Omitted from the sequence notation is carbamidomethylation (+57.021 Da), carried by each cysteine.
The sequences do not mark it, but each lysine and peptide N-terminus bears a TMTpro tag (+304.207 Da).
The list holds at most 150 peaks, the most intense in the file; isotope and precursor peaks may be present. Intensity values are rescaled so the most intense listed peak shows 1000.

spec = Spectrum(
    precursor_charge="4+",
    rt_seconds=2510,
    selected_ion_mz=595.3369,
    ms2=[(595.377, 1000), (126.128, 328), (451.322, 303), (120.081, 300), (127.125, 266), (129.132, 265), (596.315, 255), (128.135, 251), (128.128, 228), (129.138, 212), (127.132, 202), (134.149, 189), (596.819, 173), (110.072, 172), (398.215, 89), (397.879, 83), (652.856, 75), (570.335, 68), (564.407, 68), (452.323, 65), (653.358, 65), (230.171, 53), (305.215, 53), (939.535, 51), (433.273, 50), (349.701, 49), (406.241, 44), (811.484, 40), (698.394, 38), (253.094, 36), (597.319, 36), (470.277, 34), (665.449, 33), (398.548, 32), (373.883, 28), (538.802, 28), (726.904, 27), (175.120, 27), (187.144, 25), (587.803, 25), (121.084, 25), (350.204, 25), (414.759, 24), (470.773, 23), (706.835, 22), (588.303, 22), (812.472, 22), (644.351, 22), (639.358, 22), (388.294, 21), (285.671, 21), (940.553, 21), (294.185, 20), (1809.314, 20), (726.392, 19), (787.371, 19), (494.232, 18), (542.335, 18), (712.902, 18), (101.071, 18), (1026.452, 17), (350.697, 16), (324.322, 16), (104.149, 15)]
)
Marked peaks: reporter ion = 126.128, y1 = 451.322, F immonium = 120.081, reporter ion = 127.125, reporter ion = 129.132, reporter ion = 128.135, reporter ion = 128.128, reporter ion = 129.138, reporter ion = 127.132, reporter ion = 134.149, H immonium = 110.072, b8+++ iso1 = 398.215, b8+++ = 397.879, b9++ = 652.856, b3 = 570.335, y2 = 564.407, y1 iso1 = 452.323, b9++ iso1 = 653.358, tag ion = 305.215, b6 = 939.535, b2 = 433.273, b4++ = 349.701, b5++ = 406.241, b5 = 811.484, b4 = 698.394, int(HD) = 253.094, b6++ = 470.277, y3 = 665.449, b8+++ iso2 = 398.548, b7++ = 538.802, b8-NH3++ = 587.803, F immonium iso1 = 121.084, b4++ iso1 = 350.204, b8-NH3++ iso1 = 588.303, b9-NH3++ = 644.351, b3++ = 285.671, b10++ = 726.392, a3 = 542.335, Q immonium = 101.071
Peptide call: AGHQLQHDLFFDTLK
Certainty: secure, 99%
Also possible: none in contention
Mods: only the fixed ones | Elemental formula: C97[13C]14H170N24[15N]4O29 | Mass error: +6.1 ppm | Explained intensity: 67% | Backbone bonds with an ion: 12 of 14 | Species: Mus musculus | Observed mass: 2377.318 Da | Order not shown by the fragments: A1-G2, F11-D12

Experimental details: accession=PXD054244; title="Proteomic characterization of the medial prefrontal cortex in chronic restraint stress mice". Taxon: Mus musculus. Conditions of this sample: material: medial prefrontal cortex. Digestion enzyme: trypsin. Mass spectrometer: Orbitrap Fusion Lumos.